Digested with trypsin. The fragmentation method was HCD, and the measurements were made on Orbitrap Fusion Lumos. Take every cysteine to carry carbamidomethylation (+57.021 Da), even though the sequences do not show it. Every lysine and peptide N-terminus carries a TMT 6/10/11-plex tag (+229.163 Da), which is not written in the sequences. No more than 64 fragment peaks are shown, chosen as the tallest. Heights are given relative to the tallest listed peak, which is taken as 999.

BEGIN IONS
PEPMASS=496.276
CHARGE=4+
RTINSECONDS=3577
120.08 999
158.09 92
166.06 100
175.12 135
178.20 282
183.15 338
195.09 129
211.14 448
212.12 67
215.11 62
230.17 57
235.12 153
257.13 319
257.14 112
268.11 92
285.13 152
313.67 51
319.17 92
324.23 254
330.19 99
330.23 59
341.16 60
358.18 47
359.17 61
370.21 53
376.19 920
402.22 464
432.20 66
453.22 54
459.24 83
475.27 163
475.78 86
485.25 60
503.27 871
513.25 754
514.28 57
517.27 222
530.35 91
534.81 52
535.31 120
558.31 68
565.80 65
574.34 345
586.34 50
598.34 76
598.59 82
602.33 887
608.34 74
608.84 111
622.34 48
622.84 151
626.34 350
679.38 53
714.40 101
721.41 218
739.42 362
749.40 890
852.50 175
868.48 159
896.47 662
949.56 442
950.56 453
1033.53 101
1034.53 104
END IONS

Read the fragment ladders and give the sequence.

Converting the precursor at m/z 496.276 (4+) to neutral mass gives 1981.075 Da.

Beginning at water plus a proton (19.018), read the y ions from the C-terminus:
y1 175.12: +156.10 = R
y3 319.17: +144.05 = maybe G + S; order not shown
y4 376.19: +57.02 = G
y5 513.25: +137.06 = H
y6 626.34: +113.09 = L/I
y7 739.42: +113.08 = L/I
y8 852.50: +113.08 = L/I
y9 949.56: +97.06 = P
Remaining mass between the last y ion and MH+: 1032.52 = a gap, not read here

b-ion series, N-terminus onward, starting at 1.007 (a proton):
b2 402.22: +401.21 = maybe D + G, after taking off the terminal +229.16; order not shown
b3 503.27: +101.05 = T
b4 602.33: +99.06 = V
b5 749.40: +147.07 = F
b6 896.47: +147.07 = F
b7 1033.53: +137.06 = H

Together the steps give <401.21>TVFFHPLLLHG<144.05>R, with each open stretch written as its mass. I and L are not distinguished.

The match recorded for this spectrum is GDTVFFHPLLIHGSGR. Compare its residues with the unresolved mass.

401.21 Da is [+229.1629]-GD, whose residues add up to 401.211.
144.05 Da is SG, whose residues add up to 144.053.
Total: 1981.074 Da calculated, 1981.075 Da from the precursor.

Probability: 99%
Identified fragments: immonium F (120.08) | y4 (376.19) | b5 (749.40) | b4 (602.33) | b3 (503.27) | y5 (513.25) | b6 (896.47) | b2 (402.22) | y9 iso1 (950.56) | int. PL (211.14) | y9 (949.56) | y7 (739.42) | y6 (626.34) | a4 (574.34) | int. PL-CO (183.15) | y5++ (257.13) | int. PLL (324.23) | b7++ (517.27) | y7-H2O (721.41) | y8 (852.50) | a3 (475.27) | a6 (868.48) | int. HP (235.12) | int. FH (285.13) | y1 (175.12) | int. HG (195.09) | int. FH-CO (257.14) | y11-H2O++ iso1 (608.84) | b7 iso1 (1034.53) | b7 (1033.53) | y1-NH3 (158.09) | y3 (319.17) | y11-H2O++ (608.34) | int. FFH (432.20) | b8++ (565.80) | y2-NH3 (215.11) | y4-NH3 (359.17) | b3-H2O (485.25) | cleaved tag (230.17) | y7++ (370.21) | y10-H2O++ (534.81) | y6++ (313.67) | b9++ (622.34) | y4-H2O (358.18)